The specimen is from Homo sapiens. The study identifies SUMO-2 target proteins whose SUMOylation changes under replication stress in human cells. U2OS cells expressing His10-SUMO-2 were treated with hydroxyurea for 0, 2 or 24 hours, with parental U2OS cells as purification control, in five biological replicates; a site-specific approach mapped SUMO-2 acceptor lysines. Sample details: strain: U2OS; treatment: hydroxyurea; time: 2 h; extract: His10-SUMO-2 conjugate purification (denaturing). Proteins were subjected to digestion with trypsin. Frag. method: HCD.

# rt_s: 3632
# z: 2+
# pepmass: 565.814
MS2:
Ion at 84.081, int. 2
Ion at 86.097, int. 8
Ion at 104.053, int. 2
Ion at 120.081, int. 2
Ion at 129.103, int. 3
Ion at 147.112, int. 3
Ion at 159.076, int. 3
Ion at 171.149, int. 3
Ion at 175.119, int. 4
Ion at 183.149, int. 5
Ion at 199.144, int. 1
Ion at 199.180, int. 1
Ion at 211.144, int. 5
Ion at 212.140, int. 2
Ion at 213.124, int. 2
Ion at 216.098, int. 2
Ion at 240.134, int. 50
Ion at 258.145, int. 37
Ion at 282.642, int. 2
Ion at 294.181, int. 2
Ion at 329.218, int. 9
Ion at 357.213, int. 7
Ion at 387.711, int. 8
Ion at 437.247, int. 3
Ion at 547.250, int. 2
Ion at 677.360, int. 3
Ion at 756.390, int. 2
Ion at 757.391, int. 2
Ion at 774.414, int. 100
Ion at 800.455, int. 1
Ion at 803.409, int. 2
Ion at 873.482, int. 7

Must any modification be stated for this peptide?
No modifications to list.

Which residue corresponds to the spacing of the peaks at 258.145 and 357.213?
It works out to 99.068, which fits valine (V) (residue mass 99.068).

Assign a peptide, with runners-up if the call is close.
ASVVPLPYER
How sure: secure

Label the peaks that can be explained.
175.12 (y1), 677.36 (y5), 774.41 (y6), 387.71 (y6^2+), 873.48 (y7), 437.25 (y7^2+), 159.08 (b2), 258.15 (b3), 357.21 (b4), 547.25 (y4-NH3), 757.39 (y6-NH3), 240.13 (b3-H2O), 329.22 (a4), 171.15 (internal VV-CO), 183.15 (internal PL-CO), 199.14 (internal VV), 211.14 (internal PL), 86.10 (imm. L/I)

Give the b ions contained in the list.
b2, b3 and b4.

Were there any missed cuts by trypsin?
No site was missed.

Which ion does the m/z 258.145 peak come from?
The signal at m/z 258.145 corresponds to b3, namely the first 3 residues (ASV), charge 1+.